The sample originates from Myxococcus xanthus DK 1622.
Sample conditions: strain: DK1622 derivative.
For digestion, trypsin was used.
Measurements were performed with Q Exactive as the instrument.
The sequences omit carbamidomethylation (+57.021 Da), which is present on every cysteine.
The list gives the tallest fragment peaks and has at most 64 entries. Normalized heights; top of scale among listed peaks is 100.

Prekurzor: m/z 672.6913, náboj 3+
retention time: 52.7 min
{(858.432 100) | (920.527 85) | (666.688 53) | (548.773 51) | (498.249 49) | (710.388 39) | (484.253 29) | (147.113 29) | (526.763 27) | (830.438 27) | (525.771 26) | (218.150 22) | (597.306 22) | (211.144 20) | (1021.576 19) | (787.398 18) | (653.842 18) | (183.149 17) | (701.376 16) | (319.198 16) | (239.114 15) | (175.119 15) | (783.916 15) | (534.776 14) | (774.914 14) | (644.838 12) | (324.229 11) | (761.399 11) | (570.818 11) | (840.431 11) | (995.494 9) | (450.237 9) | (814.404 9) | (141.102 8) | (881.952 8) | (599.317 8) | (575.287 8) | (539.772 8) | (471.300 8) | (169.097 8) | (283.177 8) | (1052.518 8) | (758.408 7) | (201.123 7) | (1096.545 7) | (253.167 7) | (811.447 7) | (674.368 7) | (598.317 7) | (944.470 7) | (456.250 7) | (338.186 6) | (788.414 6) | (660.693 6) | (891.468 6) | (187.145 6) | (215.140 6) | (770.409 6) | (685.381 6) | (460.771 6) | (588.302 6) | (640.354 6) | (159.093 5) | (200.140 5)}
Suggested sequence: LRAEESTAHTPIIFMTAK
Confidence: near certain, 99%
Lower-ranked matches: n/a
Mods: none; Intensity explained: 72%; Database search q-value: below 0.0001; Source protein: Response regulator (MXAN_7364, Q1CVV1); Residues: 65-82; Precursor neutral mass: 2015.052 Da; Residues the ladder does not order: L1-E5, S6-T7, P11-I12
What each peak is:
mz,ion
147.11,y1
218.15,y2
319.20,y3
450.24,y4
597.31,y5
710.39,y6
920.53,y8
460.77,y8^2+
1021.58,y9
599.32,b5
787.40,b7
858.43,b8
995.49,b9
498.25,b9^2+
1096.55,b10
548.77,b10^2+
653.84,b12^2+
783.92,b14^2+
200.14,y2-H2O
201.12,y2-NH3
570.82,y10-H2O^2+
253.17,b2-NH3
539.77,b10-H2O^2+
644.84,b12-H2O^2+
701.38,b13-H2O^2+
774.91,b14-H2O^2+
830.44,a8
666.69,p-H2O^3+
183.15,internal PI-CO
211.14,internal PI
239.11,internal HT
324.23,internal PII
471.30,internal PIIF